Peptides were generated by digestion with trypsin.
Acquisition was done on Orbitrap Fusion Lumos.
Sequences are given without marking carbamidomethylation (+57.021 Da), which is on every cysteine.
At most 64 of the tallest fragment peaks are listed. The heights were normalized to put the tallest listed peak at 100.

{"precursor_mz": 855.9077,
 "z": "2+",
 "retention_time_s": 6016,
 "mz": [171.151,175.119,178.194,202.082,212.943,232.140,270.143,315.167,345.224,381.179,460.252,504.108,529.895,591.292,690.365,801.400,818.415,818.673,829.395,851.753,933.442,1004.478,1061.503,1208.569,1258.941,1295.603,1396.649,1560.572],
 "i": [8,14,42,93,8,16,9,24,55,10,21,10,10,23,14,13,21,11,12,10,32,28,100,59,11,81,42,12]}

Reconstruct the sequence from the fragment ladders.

Since the precursor at m/z 855.9077 has charge 2+, its neutral mass is 1709.801 Da.

y series, read from the C-terminus, starting from water plus a proton (19.018):
y1 175.119: +156.101 = R
y2 232.140: +57.021 = G
y3 345.224: +113.084 = L/I
y4 460.252: +115.028 = D
y5 591.292: +131.040 = M
y6 690.365: +99.073 = V
y7 818.415: +128.050 = Q
y8 933.442: +115.027 = D
y9 1004.478: +71.036 = A
y10 1061.503: +57.025 = G
y11 1208.569: +147.066 = F
y12 1295.603: +87.034 = S
y13 1396.649: +101.046 = T
What remains between the final y ion and the whole peptide (MH+)? 314.16 = possibly K + W (order not shown)

From the N-terminus, the b series, with one proton (1.007) as its origin:
b2 202.082: +201.075 = possibly N + S (order not shown)
b3 315.167: +113.085 = L/I

These steps get as far as [201.075]LTSFGADQVMDLGR, leaving the gaps open. L is written for L/I.

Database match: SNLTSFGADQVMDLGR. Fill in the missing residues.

201.075 = SN (calculated 201.075)
Calculated mass 1709.804 Da; observed 1709.801 Da.

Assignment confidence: confident
Fragment annotation:
- 175.119: y1
- 202.082: b2
- 232.140: y2
- 315.167: b3
- 345.224: y3
- 460.252: y4
- 591.292: y5
- 690.365: y6
- 801.400: y7-NH3
- 818.415: y7
- 933.442: y8
- 1004.478: y9
- 1061.503: y10
- 1208.569: y11
- 1295.603: y12
- 1396.649: y13